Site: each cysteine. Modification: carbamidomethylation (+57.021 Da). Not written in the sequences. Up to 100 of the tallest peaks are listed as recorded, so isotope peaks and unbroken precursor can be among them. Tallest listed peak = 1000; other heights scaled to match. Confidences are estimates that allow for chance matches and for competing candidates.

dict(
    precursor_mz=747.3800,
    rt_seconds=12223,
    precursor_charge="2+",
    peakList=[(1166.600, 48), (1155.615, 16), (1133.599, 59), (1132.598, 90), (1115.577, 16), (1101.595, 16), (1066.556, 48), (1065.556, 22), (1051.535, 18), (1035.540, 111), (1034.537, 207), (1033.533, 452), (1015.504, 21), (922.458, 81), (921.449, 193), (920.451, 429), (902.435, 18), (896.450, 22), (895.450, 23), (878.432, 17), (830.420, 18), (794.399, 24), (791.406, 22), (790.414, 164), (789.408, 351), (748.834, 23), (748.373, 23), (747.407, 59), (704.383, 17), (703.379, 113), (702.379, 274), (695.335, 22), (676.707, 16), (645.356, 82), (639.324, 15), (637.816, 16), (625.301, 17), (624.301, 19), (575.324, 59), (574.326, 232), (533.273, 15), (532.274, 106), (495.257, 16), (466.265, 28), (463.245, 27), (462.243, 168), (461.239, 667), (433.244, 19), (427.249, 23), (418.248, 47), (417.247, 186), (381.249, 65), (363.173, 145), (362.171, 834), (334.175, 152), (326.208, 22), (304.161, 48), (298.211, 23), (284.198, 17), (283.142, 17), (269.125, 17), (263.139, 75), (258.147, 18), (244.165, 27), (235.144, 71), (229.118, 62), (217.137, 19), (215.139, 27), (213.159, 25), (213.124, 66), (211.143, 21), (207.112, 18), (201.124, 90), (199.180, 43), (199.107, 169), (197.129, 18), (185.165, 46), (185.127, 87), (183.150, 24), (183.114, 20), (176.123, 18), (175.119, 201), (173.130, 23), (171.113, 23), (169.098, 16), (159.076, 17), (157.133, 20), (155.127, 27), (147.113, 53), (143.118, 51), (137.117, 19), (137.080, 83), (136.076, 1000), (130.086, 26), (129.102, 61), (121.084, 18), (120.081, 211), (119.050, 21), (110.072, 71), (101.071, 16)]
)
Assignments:
y1 +R	175.119
y2 +E	304.161
y3 +L	417.247
y4 +D	532.274
y5 +L	645.356
y6 +G	702.379
y7 +S	789.408
y8 +M	920.451
y9 +L	1033.533
y10 +V	1132.598
b2 +[Acetyl]-GV	199.107
b3 +Y	362.171
b4 +V	461.239
b5 +L	574.326
y8-H2O	902.435
y10-NH3	1115.577
a2	171.113
a3	334.175
a4	433.244
int VL-CO	185.165
int LD-CO	201.124
int VL	213.159
int LD	229.118
int VY-CO	235.144
int SGL	258.147
int VY	263.139
imm. Y	136.076
imm. Y isotope	137.080
y1 isotope	176.123
b3 isotope	363.173
y3 isotope	418.248
b4 isotope	462.243
b4 2nd isotope	463.245
y4 isotope	533.273
b5 isotope	575.324
y6 isotope	703.379
y6 2nd isotope	704.383
y7 isotope	790.414
y8 isotope	921.449
y8 2nd isotope	922.458
y9 isotope	1034.537
y9 2nd isotope	1035.540
y10 isotope	1133.599
Call: [Acetyl]-GVYVLMSGLDLER
Confidence in the match: probable
PTMs: acetylation on the N-terminus; Share of listed intensity explained: 80%; From protein: Isovaleryl-CoA dehydrogenase, mitochondrial (IVD, P26440); Location: 275-287; Protein's organism: Homo sapiens; Neutral mass: 1492.745 Da; Order not shown by the fragments: G1-V2

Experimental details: Source organism: Homo sapiens. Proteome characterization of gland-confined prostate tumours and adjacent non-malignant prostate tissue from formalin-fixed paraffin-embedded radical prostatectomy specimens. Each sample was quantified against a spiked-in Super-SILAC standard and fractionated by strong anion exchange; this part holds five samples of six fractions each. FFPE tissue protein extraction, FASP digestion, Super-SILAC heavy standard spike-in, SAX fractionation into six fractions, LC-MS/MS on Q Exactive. Sample conditions: material: prostate tissue, formalin-fixed paraffin-embedded; method: Super-SILAC spike-in standard, SAX fractionation, Q Exactive; extract: whole cell protein extract, FASP digest. Digested with trypsin. Precursors were fragmented using HCD.